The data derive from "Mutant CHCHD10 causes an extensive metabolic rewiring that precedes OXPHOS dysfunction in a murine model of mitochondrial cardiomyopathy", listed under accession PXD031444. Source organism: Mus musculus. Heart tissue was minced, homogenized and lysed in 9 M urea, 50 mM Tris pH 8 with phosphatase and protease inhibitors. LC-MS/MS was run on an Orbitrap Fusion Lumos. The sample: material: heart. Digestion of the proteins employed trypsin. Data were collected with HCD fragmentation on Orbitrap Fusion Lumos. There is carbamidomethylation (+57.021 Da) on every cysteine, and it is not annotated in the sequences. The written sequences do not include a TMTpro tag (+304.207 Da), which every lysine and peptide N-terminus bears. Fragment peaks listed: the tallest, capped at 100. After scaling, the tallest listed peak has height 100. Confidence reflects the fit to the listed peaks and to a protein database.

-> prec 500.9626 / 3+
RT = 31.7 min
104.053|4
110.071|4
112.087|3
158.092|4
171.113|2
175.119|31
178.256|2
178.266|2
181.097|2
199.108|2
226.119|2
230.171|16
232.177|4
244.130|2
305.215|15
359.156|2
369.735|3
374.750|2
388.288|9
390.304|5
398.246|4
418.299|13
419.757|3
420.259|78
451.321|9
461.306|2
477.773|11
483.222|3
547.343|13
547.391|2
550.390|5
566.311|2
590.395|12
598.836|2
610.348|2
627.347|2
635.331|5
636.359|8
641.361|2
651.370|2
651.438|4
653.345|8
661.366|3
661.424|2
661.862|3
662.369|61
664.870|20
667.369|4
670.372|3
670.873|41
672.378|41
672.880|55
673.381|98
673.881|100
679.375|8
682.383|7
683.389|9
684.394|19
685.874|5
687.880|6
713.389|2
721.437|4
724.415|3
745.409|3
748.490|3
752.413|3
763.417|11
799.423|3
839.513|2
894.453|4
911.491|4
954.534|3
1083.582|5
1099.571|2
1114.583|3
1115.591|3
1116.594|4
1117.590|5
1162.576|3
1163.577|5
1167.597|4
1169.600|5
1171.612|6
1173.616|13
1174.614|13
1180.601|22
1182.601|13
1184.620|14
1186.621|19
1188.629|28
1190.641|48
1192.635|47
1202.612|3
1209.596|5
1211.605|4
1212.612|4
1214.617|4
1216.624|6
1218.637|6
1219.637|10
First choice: LEDTMKR
Estimated confidence: 99%
Formula: C52[13C]14H115N13[15N]4O19S
Theoretical neutral mass: 1499.8627 Da
Precursor mass error: +2.2 ppm
Matched intensity: 25%
Cleavages seen: 6 of 6
Protein's organism: Mus musculus
Observed mass: 1499.866 Da
Residues the ladder does not order: none
What each peak is:
imm M: 104.05
imm R-NH3: 112.09
y1-NH3: 158.09
y1: 175.12
tag ion: 305.22
y3^2+: 369.74
a1: 390.30
b1: 418.30
y4^2+: 420.26
y5^2+: 477.77
b2: 547.34
y2-NH3: 590.40
b3: 662.37
y3-NH3: 721.44
b4-H2O: 745.41
b4: 763.42
y4: 839.51
b5: 894.45
y5: 954.53
y6: 1083.58